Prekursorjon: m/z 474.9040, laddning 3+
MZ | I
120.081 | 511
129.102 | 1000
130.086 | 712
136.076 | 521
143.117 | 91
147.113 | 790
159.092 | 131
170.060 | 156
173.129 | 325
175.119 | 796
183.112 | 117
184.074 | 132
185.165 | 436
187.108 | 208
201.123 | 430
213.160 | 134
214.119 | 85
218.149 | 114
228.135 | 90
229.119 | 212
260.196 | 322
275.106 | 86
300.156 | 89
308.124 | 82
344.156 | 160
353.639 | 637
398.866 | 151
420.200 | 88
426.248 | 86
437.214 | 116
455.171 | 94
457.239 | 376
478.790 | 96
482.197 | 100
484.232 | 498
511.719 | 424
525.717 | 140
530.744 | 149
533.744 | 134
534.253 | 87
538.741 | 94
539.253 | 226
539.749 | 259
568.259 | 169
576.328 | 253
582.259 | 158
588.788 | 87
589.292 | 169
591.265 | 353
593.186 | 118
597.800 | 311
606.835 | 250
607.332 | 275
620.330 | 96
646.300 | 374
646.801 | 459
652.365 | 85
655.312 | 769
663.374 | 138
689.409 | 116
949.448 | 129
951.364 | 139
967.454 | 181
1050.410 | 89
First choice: LDVQPDMNVLLK and a calcium ion in place of two protons (+37.947 Da), position not fixed by the fragments
P(correct): 0.90
Organism: Dicentrarchus labrax
Peak annotations:
- 147.113: y1
- 260.196: y2
- 967.454: y8
- 484.232: y8^2+
- 597.800: y10^2+
- 398.866: y10^3+
- 655.312: y11^2+
- 229.119: b2
- 951.364: b8
- 1050.410: b9
- 129.102: y1-H2O
- 130.086: y1-NH3
- 949.448: y8-H2O
- 539.253: y9-H2O^2+
- 539.749: y9-NH3^2+
- 588.788: y10-H2O^2+
- 589.292: y10-NH3^2+
- 646.300: y11-H2O^2+
- 646.801: y11-NH3^2+
- 201.123: a2

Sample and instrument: The sample was obtained from Dicentrarchus labrax. Recorded for this sample: material: blood serum. The protease used was trypsin. Spectra were acquired on Orbitrap Exploris 480.